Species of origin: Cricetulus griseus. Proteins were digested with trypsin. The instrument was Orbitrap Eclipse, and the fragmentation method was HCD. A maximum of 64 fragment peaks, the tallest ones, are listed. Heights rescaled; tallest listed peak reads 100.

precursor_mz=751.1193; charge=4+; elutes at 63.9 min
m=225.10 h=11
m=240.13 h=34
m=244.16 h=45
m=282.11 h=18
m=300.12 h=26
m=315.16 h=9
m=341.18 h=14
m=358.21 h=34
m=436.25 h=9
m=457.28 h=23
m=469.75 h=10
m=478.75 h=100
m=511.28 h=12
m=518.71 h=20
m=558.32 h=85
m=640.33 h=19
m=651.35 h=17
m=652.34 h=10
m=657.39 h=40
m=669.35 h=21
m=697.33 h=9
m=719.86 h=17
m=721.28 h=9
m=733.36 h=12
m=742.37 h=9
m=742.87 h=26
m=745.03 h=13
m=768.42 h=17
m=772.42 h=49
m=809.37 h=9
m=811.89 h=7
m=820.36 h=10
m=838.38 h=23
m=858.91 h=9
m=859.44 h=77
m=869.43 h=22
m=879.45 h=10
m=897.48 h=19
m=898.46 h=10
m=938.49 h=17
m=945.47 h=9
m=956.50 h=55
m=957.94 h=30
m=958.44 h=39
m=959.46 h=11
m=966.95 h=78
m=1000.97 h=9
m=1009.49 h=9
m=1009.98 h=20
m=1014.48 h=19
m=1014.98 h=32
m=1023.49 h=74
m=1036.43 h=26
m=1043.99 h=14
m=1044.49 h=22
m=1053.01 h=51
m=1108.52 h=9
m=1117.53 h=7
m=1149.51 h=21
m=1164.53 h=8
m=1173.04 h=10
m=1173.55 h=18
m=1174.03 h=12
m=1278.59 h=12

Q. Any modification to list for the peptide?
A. None to report.

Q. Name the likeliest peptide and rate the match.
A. EKPVSQVEPDNQEHVTDLPSDVTVNPK
Conf.: 0.99

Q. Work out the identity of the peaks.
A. 478.75: y9^2+, 558.32: y5, 966.95: b17^2+, 859.44: y8, 1023.49: b18^2+, 956.50: y9, 1053.01: y19^2+, 772.42: y7, 244.16: y2, 657.39: y6, 958.44: b17-NH3^2+, 240.13: b2-H2O, 358.21: y3, 1014.98: b18-NH3^2+, 957.94: b17-H2O^2+, 300.12: PSD internal, 457.28: y4, 1044.49: y19-NH3^2+, 669.35: b6, 1014.48: b18-H2O^2+, 640.33: PVSQVE internal, 897.48: b8, 1173.55: b21^2+ M+1, 282.11: PSD-H2O internal, 768.42: b7, 938.49: y9-H2O, 651.35: b6-H2O, 1043.99: y19-H2O^2+, 341.18: y3-NH3, 511.28: PVSQV internal, 652.34: b6-NH3, 1173.04: b21^2+, 469.75: y9-H2O^2+, 879.45: b8-H2O, 809.37: b14^2+, 315.16: VSQ internal, 858.91: b15^2+, 721.28: PDNQEH internal, 1108.52: y20-H2O^2+, 436.25: b4-H2O, 1164.53: b21-NH3^2+, 1117.53: y20^2+

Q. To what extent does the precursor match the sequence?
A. The calculated m/z is 751.1242, so the error is -6.5 ppm.